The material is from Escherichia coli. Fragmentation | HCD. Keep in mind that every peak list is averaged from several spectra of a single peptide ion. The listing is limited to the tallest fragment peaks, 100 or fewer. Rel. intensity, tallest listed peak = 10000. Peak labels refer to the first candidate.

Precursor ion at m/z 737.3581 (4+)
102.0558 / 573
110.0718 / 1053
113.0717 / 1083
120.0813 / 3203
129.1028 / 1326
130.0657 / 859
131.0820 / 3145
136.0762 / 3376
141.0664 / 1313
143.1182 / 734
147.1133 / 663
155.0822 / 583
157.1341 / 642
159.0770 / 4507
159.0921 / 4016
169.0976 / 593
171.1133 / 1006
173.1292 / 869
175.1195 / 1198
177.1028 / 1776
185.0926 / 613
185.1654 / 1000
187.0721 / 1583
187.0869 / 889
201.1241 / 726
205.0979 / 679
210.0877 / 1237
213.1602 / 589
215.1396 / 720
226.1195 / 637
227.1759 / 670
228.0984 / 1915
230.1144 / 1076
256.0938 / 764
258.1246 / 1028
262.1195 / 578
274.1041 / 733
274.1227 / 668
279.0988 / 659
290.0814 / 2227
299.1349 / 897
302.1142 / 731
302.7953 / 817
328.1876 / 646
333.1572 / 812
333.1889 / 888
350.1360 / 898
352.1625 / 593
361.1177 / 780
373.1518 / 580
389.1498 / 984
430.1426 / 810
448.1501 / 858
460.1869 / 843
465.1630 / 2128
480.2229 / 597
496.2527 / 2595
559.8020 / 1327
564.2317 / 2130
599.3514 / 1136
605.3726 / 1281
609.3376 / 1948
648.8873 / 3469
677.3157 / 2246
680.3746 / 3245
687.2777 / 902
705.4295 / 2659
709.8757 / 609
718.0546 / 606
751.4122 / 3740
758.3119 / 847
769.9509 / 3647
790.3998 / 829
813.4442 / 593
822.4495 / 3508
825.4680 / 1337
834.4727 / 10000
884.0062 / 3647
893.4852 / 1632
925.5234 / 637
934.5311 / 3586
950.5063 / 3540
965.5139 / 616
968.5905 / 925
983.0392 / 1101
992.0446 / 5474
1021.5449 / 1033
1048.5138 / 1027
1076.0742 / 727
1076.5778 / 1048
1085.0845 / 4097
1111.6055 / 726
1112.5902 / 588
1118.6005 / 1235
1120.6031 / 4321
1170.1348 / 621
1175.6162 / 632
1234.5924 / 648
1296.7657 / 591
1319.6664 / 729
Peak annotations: 175.1195: y1 | 496.2527: y7++ | 1048.5138: y8 | 1234.5924: y9 | 159.0770: b2 | 230.1144: b3 | 813.4442: b9 | 141.0664: b2-H2O | 131.0820: a2 | 110.0718: H immonium | 120.0813: F immonium | 159.0921: W immonium
Sequence: SAALGDIKGPMDAASQQAWGAFFWQHR
ID confidence: high, 90%
Close rivals: nothing close
PTMs: none | Chemical formula: C133H192N38O37S | Intensity explained: 16% | Backbone bonds with an ion: 7 of 26